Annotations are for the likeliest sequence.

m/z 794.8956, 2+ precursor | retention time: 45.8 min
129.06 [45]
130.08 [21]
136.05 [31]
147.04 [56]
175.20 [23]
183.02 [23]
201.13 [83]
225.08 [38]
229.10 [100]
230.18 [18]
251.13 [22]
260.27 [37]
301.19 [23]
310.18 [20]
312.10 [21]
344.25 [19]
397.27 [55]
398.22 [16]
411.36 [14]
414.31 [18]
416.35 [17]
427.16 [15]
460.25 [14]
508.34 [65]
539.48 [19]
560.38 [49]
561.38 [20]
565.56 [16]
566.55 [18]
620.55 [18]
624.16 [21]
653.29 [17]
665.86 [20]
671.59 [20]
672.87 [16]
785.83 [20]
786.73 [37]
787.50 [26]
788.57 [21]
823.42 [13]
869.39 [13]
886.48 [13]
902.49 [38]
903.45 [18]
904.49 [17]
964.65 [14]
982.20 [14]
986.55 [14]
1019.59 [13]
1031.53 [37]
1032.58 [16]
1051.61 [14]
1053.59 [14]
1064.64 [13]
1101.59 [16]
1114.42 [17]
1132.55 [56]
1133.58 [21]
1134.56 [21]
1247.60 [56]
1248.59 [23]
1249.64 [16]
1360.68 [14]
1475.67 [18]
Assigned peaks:
| m/z | ion |
|---|---|
| 129.06 | y1-18 |
| 136.05 | immonium Y |
| 147.04 | y1 |
| 201.13 | a2 |
| 229.10 | b2 |
| 260.27 | y2 |
| 397.27 | y3 |
| 398.22 | y3 13C |
| 560.38 | y4 |
| 561.38 | y4 13C |
| 785.83 | precursor-18^2 |
| 786.73 | precursor-17^2 |
| 787.50 | y6 |
| 902.49 | y7 |
| 903.45 | y7 13C |
| 1031.53 | y8 |
| 1032.58 | y8 13C |
| 1132.55 | y9 |
| 1133.58 | y9 13C |
| 1247.60 | y10 |
| 1248.59 | y10 13C |
| 1360.68 | y11 |
| 1475.67 | y12 |
Match: IDLDTEDNIYHLK (prob. 99%)
PTMs: none
Molecular formula: C70H109N17O25
Mass error: -0.9 ppm
Matched intensity: 53%
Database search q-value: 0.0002
From protein: Oxysterol-binding protein (Osbpl7, A2A716)
Location: 111-123
Species: Mus musculus

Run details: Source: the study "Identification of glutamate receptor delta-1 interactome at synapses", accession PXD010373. The sample was prepared from Mus musculus. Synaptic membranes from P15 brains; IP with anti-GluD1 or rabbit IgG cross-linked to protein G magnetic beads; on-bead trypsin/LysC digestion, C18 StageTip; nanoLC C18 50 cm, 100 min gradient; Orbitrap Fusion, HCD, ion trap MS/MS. Recorded for this sample: strain: Swiss; material: brain synaptic membrane fraction; time: postnatal day 15; extract: immunoprecipitation, on-bead tryptic digest. Digestion was done with trypsin. Note that the data were acquired on Orbitrap Fusion Lumos with HCD fragmentation. Expect fragment mass errors of up to 0.5 m/z.